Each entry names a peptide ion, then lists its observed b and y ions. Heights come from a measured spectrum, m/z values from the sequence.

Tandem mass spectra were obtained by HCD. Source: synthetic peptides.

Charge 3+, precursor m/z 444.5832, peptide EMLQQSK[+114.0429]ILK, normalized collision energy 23
147.113 : 32 y1
260.197 : 26 y2
261.090 : 8 b2
308.213 : 8 y4^2+
351.729 : 31 y5^2+
373.281 : 25 y3
415.758 : 35 y6^2+
479.788 : 54 y7^2+
502.233 : 3 b4
536.330 : 100 y8^2+
601.850 : 7 y9^2+
615.419 : 10 y4
630.292 : 2 b5
702.451 : 17 y5
830.509 : 16 y6

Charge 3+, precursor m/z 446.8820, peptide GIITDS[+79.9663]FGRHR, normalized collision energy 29
171.113 : 67 b2
175.119 : 90 y1
263.154 : 8 y4^2+
284.197 : 11 b3
312.178 : 25 y2
336.688 : 49 y5^2+
420.187 : 46 y6^2+
477.701 : 11 y7^2+
525.300 : 6 y4
528.225 : 100 y8^2+
584.767 : 74 y9^2+

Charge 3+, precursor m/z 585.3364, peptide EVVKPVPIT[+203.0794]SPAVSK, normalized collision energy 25
147.113 : 6 y1
229.118 : 79 b2
234.145 : 44 y2
251.155 : 6 y5^2+
294.671 : 5 y6^2+
328.187 : 100 b3
333.213 : 4 y3
375.231 : 22 b7^2+
456.282 : 38 b4
501.303 : 54 y5
553.334 : 6 b5
588.335 : 47 y6
652.403 : 58 b6
862.540 : 26 b8